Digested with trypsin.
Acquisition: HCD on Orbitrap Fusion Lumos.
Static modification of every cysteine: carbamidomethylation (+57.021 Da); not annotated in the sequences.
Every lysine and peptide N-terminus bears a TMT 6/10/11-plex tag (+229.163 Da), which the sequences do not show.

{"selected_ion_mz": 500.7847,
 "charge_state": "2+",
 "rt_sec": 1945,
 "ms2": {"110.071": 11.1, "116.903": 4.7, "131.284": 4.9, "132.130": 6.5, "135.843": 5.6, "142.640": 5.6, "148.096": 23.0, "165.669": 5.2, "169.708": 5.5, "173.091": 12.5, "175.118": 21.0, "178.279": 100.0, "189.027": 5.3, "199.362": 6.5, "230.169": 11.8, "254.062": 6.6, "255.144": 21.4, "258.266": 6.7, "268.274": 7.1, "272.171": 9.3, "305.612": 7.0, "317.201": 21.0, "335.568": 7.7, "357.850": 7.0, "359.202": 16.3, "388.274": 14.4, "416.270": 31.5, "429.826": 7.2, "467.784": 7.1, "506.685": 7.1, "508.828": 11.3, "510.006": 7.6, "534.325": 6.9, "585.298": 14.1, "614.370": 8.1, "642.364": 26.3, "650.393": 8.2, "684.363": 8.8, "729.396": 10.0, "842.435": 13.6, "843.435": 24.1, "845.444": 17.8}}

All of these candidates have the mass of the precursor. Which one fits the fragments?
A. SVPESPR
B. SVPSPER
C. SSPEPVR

Option A. b and y ion matches: 9 for A, 5 for B and 3 for C.

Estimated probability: 0.95
Annotation:
175.118 → y1
230.169 → cleaved tag
255.144 → y2-17
272.171 → y2
317.201 → b1
359.202 → y3
388.274 → a2
416.270 → b2
585.298 → y5
614.370 → a4
642.364 → b4
684.363 → y6
729.396 → b5